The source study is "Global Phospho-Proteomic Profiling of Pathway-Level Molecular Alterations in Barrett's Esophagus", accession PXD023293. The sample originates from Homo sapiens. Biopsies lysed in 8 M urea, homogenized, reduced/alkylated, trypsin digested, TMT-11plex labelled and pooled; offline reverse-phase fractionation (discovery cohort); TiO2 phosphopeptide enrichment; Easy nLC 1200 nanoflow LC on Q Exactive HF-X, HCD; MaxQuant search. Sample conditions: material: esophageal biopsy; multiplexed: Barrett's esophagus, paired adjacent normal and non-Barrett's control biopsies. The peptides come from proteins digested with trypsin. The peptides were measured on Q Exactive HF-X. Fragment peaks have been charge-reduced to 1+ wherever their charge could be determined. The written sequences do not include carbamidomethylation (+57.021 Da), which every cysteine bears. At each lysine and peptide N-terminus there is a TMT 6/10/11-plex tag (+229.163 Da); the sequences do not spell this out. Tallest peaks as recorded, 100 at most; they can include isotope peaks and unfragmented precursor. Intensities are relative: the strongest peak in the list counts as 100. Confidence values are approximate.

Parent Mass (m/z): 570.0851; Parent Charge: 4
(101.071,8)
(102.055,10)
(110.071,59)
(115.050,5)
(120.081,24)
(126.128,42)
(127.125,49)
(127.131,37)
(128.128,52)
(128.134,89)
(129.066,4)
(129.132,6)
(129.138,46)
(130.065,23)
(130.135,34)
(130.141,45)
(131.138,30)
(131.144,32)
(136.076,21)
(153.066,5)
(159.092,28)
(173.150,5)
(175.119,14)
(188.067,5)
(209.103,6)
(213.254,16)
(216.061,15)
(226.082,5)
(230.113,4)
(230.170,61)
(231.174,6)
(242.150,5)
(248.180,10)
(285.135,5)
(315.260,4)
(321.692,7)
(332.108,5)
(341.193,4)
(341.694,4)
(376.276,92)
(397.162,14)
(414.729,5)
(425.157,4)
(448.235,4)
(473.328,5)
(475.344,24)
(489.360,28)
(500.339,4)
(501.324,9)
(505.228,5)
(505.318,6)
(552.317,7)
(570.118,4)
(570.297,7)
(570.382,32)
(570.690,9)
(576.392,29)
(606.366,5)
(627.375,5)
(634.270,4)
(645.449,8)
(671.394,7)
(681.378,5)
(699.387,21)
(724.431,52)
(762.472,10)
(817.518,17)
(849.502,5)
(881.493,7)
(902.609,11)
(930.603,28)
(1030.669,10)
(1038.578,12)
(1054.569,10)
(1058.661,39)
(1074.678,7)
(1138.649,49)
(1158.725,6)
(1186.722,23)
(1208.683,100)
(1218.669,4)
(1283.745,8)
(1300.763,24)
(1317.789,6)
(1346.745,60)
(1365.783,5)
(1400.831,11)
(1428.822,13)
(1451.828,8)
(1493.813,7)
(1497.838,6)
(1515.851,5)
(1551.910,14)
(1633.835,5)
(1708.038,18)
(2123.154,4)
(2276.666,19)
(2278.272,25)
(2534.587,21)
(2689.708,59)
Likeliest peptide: TEKLQQNQSWTVK (99%)
Monoisotopic mass: 2276.3097 Da
Precursor mass error: +0.7 ppm
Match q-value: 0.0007
Species: Homo sapiens
Precursor neutral mass: 2276.311 Da
Assigned peaks: 101.071 Imm-Q | 102.055 Imm-E | 126.128 reporter ion | 127.125 reporter ion | 127.131 reporter ion | 128.128 reporter ion | 128.134 reporter ion | 129.132 reporter ion | 129.138 reporter ion | 130.135 reporter ion | 130.141 reporter ion | 131.138 reporter ion | 131.144 reporter ion | 159.092 Imm-W | 230.170 whole tag | 231.174 whole tag iso1 | 376.276 y1 | 475.344 y2 | 576.392 y3 | 762.472 y4 | 817.518 b3 | 849.502 y5 | 902.609 a4 | 930.603 b4 | 1030.669 a5 | 1058.661 b5 | 1158.725 a6 | 1186.722 b6 | 1283.745 b7-NH3 | 1300.763 b7 | 1400.831 a8 | 1428.822 b8 | 1497.838 b9-H2O | 1515.851 b9